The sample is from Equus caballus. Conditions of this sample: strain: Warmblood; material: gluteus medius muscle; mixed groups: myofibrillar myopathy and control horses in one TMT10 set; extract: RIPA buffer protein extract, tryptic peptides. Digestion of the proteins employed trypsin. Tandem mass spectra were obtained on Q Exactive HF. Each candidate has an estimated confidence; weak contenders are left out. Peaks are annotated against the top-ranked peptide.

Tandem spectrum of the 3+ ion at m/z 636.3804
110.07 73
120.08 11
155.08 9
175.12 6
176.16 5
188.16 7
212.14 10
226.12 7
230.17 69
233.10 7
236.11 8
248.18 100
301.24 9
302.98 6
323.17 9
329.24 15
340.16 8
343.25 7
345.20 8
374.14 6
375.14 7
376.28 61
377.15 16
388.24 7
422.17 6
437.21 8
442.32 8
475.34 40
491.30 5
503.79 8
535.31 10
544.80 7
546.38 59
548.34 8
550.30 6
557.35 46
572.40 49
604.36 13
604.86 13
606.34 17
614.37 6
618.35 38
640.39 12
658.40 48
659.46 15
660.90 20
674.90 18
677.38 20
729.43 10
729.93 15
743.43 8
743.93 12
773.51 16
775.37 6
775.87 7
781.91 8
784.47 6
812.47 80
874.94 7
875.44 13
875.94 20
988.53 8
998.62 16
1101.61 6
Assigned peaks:
* 812.47 = b6
* 230.17 = tag ion
* 376.28 = y1
* 546.38 = y3
* 658.40 = b4
* 557.35 = b3
* 475.34 = y2
* 773.51 = y5
* 998.62 = y7
* 659.46 = y4
* 329.24 = b1
* 640.39 = b4-18
* 323.17 = int PPQ
* 301.24 = a1
* 442.32 = b2
* 340.16 = int PQN
* 548.34 = y8^2+
* 437.21 = int PPQN
* 784.47 = a6
* 550.30 = int PPQNL
* 491.30 = y7-17^2+
First choice: [TMT6plex]-VLDTPGPPQNLAVK[TMT6plex]
Reliability: confident
Other candidates: -
Modifications: a TMT 6/10/11-plex tag on the N-terminus and a TMT 6/10/11-plex tag on K14; Formula: C81[13C]8H149N19[15N]2O24; Bonds covered: 11 of 13; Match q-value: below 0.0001; Source protein: Titin (TTN, A0A5F5PKC5)